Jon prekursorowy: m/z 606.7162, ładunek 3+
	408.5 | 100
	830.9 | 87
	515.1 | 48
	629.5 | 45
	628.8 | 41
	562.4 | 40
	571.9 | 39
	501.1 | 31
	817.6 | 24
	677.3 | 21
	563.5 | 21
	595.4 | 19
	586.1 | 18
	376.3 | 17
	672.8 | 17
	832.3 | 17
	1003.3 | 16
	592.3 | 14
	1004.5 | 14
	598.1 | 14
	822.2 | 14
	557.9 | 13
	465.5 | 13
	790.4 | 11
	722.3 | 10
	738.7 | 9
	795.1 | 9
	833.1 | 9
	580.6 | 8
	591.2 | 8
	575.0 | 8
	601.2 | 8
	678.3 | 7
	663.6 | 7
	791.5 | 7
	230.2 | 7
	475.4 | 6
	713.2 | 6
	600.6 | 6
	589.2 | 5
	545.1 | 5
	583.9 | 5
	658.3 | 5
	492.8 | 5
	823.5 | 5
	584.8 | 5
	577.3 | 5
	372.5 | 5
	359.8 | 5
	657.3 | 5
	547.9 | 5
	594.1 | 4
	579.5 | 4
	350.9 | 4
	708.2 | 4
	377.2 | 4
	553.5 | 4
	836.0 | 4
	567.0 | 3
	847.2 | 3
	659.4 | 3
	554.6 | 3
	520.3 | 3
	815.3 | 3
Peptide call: [TMT6plex]-IK[TMT6plex]DGGVIDSVK[TMT6plex]
Probability: 99%
Modifications: a TMT 6/10/11-plex tag on the N-terminus, a TMT 6/10/11-plex tag on K2 and a TMT 6/10/11-plex tag on K11
Formula: C73[13C]12H147N16[15N]3O23
Theoretical neutral mass: 1817.1231 Da
Mass error: +2.0 ppm
Matched intensity: 41%
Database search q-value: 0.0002
Protein: PDZ domain-containing protein GIPC2 (GIPC2, Q8TF65)
Species: Homo sapiens
Observed mass: 1817.127 Da
Order not shown by the fragments: K2-D3
Peak labels:
376.3 → y1
377.2 → y1 isotope
408.5 → b3++
465.5 → b5++
475.4 → y2
515.1 → b6++
562.4 → y3
628.8 → b8++
672.8 → b9++
677.3 → y4
678.3 → y4 isotope
722.3 → b10++
738.7 → y10++
790.4 → y5
791.5 → y5 isotope
815.3 → b3
1003.3 → y8

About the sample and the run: The sample under study is from Homo sapiens. The sample: run type: fraction series; material: hiPSC-derived pancreatic endocrine cells and adult pancreatic islets (mixed in TMT pool); extract: basic pH reversed-phase peptide fraction. Protein cleavage by trypsin. The peptide ions were fragmented by CID; the mass spectrometer was Orbitrap Fusion. Fragments were measured at unit resolution, so match them within 0.5 m/z.